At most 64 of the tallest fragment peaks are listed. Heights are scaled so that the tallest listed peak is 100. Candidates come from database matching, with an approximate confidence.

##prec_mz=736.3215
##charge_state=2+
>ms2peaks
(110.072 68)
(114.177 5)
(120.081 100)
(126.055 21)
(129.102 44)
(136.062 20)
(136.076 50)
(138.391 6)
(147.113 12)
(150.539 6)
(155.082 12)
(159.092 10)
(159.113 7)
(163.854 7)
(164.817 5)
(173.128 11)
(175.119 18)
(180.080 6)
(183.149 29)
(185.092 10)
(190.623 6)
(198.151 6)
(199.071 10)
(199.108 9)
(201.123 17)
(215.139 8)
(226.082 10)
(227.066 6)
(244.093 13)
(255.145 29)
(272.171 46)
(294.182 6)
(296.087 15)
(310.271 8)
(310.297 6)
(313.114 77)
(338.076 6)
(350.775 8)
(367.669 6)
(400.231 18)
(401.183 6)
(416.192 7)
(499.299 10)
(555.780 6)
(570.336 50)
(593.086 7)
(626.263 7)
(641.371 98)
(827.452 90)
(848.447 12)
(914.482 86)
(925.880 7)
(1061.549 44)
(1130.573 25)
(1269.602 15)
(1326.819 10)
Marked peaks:
Imm-F 120.081
Imm-W 159.092
y1 175.119
b2-H2O 226.082
b2-NH3 227.066
b2 244.093
y2-NH3 255.145
y2 272.171
b3-H3PO4 313.114
y3 400.231
int SWAA 416.192
y4 499.299
y5 570.336
y6 641.371
y7 827.452
y8 914.482
y9 1061.549
y10-H3PO4 1130.573
First choice: NES[Phospho]FSWAAVQPR (prob. 99%)
Chemical formula: C62H91N18O22P; Precursor error: -0.6 ppm; Measured neutral mass: 1470.628 Da

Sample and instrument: Origin (species): Exaiptasia diaphana. Sample conditions: material: whole anemones; extract: TiO2 phosphopeptide enrichment after high pH fractionation. Protein cleavage by trypsin. Multiply charged fragments may be listed at their singly charged m/z, since the data were charge-deconvoluted.